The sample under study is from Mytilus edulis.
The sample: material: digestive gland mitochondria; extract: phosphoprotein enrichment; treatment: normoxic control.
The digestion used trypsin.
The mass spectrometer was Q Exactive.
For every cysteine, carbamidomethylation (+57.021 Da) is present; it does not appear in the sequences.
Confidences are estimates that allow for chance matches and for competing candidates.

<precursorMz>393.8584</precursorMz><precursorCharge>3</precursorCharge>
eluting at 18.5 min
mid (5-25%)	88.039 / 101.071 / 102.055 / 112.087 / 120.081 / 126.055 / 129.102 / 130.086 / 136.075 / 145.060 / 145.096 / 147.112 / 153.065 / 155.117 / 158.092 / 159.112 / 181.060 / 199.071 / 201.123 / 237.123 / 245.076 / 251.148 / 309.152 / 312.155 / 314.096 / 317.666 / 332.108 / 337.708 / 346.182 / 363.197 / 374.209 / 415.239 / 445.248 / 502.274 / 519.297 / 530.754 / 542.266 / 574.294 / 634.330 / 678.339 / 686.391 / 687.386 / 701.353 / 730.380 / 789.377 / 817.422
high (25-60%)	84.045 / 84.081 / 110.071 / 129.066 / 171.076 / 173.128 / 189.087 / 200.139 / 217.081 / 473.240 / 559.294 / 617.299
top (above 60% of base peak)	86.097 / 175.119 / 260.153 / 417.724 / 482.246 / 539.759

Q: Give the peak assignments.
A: 175.119 is y1, 519.297 is y4, 260.153 is y4^2+, 634.330 is y5, 317.666 is y5^2+, 374.209 is y6^2+, 417.724 is y7^2+, 482.246 is y8^2+, 539.759 is y9^2+, 217.081 is b2, 158.092 is y1-17, 415.239 is y3-17, 502.274 is y4-17, 251.148 is y4-18^2+, 617.299 is y5-17, 309.152 is y5-17^2+, 730.380 is y6-17, 817.422 is y7-17, 473.240 is y8-18^2+, 530.754 is y9-18^2+, 199.071 is b2-18, 189.087 is a2, 173.128 is int SL-28, 201.123 is int SL, 245.076 is int DE, 314.096 is int DES-18, 332.108 is int DES, 84.045 is immonium E-18, 86.097 is immonium L/I, 88.039 is immonium D, 102.055 is immonium E, 112.087 is immonium R-17

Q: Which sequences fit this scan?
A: TDESLDSTRR
Probability correct: 99%

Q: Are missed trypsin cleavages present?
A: Cleavage was missed after R9, for a total of 1.

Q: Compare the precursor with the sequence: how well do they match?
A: Referenced to the computed m/z of 393.8582, the error is +0.5 ppm.